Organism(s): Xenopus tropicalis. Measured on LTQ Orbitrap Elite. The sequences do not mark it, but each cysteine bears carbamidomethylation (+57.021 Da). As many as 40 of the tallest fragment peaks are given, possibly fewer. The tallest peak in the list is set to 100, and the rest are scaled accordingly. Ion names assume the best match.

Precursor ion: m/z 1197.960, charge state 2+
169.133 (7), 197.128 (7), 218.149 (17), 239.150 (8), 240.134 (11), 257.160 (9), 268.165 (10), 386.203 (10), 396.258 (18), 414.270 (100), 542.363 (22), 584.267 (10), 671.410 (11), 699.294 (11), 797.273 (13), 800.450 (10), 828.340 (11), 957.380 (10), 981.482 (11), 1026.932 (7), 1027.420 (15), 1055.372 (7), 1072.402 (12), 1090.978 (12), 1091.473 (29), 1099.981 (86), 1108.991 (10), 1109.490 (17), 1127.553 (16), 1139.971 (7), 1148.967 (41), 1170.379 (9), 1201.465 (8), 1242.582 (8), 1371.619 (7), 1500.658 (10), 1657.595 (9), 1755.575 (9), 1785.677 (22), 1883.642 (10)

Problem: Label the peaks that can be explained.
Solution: 218.149 -> y2, 414.270 -> y4, 542.363 -> y5, 671.410 -> y6, 800.450 -> y7, 257.160 -> b2, 386.203 -> b3, 797.273 -> b6, 1170.379 -> b9, 396.258 -> y4-H2O, 1127.553 -> y10-H3PO4, 1242.582 -> y11-H3PO4, 1371.619 -> y12-H3PO4, 1500.658 -> y13-H3PO4, 239.150 -> b2-H2O, 240.134 -> b2-NH3, 584.267 -> b5-H3PO4, 699.294 -> b6-H3PO4, 828.340 -> b7-H3PO4, 957.380 -> b8-H3PO4, 1072.402 -> b9-H3PO4, 1755.575 -> b14-H3PO4, 1148.967 -> prec-H3PO4²⁺, 169.133 -> int. PV-CO, 197.128 -> int. PV, 268.165 -> int. PVA

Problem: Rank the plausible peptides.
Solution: KQES(+79.97)EDEEDES(+79.97)EEEKPVAK
Assignment confidence: 99%

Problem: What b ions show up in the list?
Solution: b2, b3, b6 and b9.

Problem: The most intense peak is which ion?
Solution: m/z 414.270 = y4; the last 4 residues (PVAK), charge 1+.